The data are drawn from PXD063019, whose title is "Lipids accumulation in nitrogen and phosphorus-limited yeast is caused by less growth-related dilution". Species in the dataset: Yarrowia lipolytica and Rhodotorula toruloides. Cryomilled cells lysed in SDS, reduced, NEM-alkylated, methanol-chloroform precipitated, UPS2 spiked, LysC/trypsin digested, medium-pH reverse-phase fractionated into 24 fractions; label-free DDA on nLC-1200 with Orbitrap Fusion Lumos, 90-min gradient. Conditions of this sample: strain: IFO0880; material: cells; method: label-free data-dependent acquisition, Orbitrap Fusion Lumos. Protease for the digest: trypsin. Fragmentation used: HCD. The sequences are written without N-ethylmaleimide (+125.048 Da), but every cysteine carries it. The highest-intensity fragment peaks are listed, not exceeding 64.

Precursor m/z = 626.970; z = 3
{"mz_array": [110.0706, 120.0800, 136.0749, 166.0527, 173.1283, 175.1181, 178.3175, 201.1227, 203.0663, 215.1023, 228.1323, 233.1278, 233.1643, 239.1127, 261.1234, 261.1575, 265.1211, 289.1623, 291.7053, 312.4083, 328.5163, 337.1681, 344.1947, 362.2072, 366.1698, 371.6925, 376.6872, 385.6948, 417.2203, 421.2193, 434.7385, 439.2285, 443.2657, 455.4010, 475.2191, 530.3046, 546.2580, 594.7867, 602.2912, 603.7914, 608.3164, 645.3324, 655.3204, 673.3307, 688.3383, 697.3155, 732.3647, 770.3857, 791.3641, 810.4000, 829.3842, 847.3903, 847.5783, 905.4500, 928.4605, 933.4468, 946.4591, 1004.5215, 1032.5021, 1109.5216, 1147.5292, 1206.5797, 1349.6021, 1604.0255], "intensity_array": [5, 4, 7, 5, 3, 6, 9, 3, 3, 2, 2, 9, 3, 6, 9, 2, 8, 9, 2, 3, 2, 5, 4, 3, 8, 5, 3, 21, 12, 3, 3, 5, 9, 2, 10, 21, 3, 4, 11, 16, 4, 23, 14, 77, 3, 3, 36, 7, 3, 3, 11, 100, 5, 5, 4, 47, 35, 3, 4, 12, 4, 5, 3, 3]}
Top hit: THSLYAPYVDSDLQNR 99%
Modified residues: none
Monoisotopic mass: 1877.8908 Da
Explained intensity: 83%
Cleavages seen: 13 of 15
Order taken from the database: T1-H2, S3-L4
Annotation:
175.12: y1+
289.16: y2+
417.22: y3+
530.30: y4+
645.33: y5+
732.36: y6+
847.39: y7+
946.46: y8+
1109.52: y9+
1206.58: y10+
603.79: y10++
239.11: b2+
439.23: b4+
602.29: b5+
673.33: b6+
337.17: b6++
770.39: b7+
385.69: b7++
933.45: b8+
1349.60: b12+
829.38: y7-H2O+
546.26: y9-H2O++
594.79: y10-H2O++
421.22: b4-H2O+
655.32: b6-H2O+
376.69: b7-H2O++
905.45: a8+
173.13: internal SL-CO
201.12: internal SL
203.07: internal DS
215.10: internal VD
233.13: internal PY-CO
261.12: internal PY
475.22: internal PYVD
110.07: immonium H
136.07: immonium Y